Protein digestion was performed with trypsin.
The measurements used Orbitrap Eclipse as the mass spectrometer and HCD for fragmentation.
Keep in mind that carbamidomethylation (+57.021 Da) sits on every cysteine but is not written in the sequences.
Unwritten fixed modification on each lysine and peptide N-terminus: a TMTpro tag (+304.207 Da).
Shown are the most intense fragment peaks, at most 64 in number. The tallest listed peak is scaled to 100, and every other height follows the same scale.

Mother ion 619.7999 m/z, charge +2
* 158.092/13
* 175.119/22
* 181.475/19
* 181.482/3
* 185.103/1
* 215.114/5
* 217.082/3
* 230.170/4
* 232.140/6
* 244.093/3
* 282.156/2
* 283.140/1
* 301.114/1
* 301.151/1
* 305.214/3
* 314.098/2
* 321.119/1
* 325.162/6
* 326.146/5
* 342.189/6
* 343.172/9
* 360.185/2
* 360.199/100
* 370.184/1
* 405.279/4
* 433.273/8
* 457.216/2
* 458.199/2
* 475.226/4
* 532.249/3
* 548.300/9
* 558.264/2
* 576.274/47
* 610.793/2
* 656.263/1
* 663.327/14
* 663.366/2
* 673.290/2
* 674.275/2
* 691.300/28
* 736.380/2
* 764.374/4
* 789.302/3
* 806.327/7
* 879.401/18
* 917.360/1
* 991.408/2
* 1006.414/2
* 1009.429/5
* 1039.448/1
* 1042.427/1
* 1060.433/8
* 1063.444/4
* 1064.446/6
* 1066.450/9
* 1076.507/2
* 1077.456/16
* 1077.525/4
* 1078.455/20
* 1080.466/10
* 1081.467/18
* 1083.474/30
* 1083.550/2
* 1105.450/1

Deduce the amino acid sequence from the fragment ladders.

The precursor appears at m/z 619.7999 with charge 2+; its neutral mass is 1237.585 Da.

y ions in order from the C-terminus, measured from water plus a proton (19.018):
y1 175.119: +156.101 = R
y2 232.140: +57.021 = G
y3 360.199: +128.059 = Q
y4 475.226: +115.027 = D
y5 576.274: +101.048 = T
y6 691.300: +115.026 = D
y7 806.327: +115.027 = D
The last y ion falls 432.27 short of MH+, which corresponds to Q with the terminal +304.21

The b ladder begins at 1.007 (a proton) and is read from the N-terminus:
b1 433.273: +432.266 = Q with the terminal +304.21
b2 548.300: +115.027 = D
b3 663.327: +115.027 = D
b4 764.374: +101.047 = T
b5 879.401: +115.027 = D
Delta mass, final b ion to full peptide (MH+ minus water): 341.18 = residues left unassigned

Matched to QDDTDQGR, 1237.586 Da calc.

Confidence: 99%
Peak annotations:
ion	m/z
y1-NH3	158.092
y1	175.119
y2-NH3	215.114
internal DT	217.082
y2	232.140
internal DQ	244.093
internal DQG	301.114
whole tag	305.214
y3-H2O	342.189
y3-NH3	343.172
y3	360.199
a1	405.279
b1	433.273
y4-H2O	457.216
y4-NH3	458.199
y4	475.226
b2	548.300
y5-H2O	558.264
y5	576.274
parent-H2O²⁺	610.793
b3	663.327
y6-H2O	673.290
y6-NH3	674.275
y6	691.300
a4	736.380
b4	764.374
y7-NH3	789.302
y7	806.327
b5	879.401